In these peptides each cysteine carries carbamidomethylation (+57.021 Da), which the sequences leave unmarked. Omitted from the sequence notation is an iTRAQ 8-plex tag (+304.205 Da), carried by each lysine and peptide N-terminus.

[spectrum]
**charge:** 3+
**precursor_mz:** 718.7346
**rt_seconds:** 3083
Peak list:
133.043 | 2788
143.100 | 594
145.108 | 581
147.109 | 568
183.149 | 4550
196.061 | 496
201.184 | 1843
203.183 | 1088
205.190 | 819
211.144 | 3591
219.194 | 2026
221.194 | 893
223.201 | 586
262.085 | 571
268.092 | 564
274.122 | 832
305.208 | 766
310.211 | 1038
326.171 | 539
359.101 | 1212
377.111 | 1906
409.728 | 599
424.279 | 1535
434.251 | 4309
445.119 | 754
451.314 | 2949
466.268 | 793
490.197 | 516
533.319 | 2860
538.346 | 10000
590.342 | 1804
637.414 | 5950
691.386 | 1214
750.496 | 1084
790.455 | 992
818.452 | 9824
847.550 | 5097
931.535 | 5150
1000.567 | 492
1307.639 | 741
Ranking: {"EVGEVLCTDPLVSK": 0.99}
Molecular formula: C80[13C]14H160N22[15N]2O30S
Calculated monoisotopic mass: 2153.1863 Da
Share of listed intensity explained: 84%
Backbone bonds with an ion: 10 of 13
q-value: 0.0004
Neutral mass: 2153.182 Da
Order taken from the database: E4-V5, C7-D9
Ions assigned:
451.314: y1+
538.346: y2+
637.414: y3+
750.496: y4+
847.550: y5+
424.279: y5++
434.251: b1+
533.319: b2+
590.342: b3+
818.452: b5+
931.535: b6+
1307.639: b9+
790.455: a5+
183.149: int(PL-CO)
211.144: int(PL)
262.085: int(CT)
274.122: int(LC)
310.211: int(PLV)
326.171: int(DPL)
359.101: int(CTD-H2O)
377.111: int(CTD)
490.197: int(LCTD)
133.043: immonium C(cam)
305.208: whole tag

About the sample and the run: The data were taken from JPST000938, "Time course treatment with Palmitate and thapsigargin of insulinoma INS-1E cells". The sample analysed here came from Rattus rattus. The sample: material: INS-1E insulinoma cells; strain: INS-1E. The proteins underwent trypsin digestion. Spectra were recorded on LTQ Orbitrap Velos using HCD fragmentation.